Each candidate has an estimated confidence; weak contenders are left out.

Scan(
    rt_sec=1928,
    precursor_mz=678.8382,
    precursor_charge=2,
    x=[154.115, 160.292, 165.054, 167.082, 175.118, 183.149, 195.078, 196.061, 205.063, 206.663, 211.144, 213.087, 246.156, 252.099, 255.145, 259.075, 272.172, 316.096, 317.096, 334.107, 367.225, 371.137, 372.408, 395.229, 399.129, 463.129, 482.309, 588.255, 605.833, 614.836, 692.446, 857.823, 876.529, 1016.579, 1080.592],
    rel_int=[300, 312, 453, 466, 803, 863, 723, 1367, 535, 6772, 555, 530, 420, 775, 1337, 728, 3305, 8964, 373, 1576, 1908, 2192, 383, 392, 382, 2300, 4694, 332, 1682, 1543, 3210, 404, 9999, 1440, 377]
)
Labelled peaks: [(175.12, "y1 +R"), (272.17, "y2 +P"), (482.31, "y4 +PI"), (692.45, "y6 +PI"), (876.53, "y8 +PS"), (1080.59, "y10 +GM[Oxidation]"), (334.11, "b3 +EM[Oxidation]G"), (255.15, "y2-NH3"), (213.09, "b2-CH4SO"), (259.08, "b2-H2O"), (316.10, "b3-H2O"), (463.13, "b4-H2O"), (183.15, "internal PI-CO"), (205.06, "internal M[Oxidation]G"), (211.14, "internal PI"), (395.23, "internal PSPI")]
Suggested sequence: EM[Oxidation]GM[Oxidation]PSPIPIPR, probability 99%
PTMs: oxidation on M2 and oxidation on M4 | Elemental formula: C58H97N15O18S2 | Precursor mass error: +3.0 ppm | Matched intensity: 64% | Protein match: Uncharacterized protein (PF1987, Q8TZK4) | Species: Pyrococcus furiosus | Neutral mass: 1355.662 Da

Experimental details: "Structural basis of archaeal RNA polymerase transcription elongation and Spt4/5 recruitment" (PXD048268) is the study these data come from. Sampled organism(s): Pyrococcus furiosus. Digestion of the proteins employed trypsin. Mass spectrometer used: Q Exactive HF.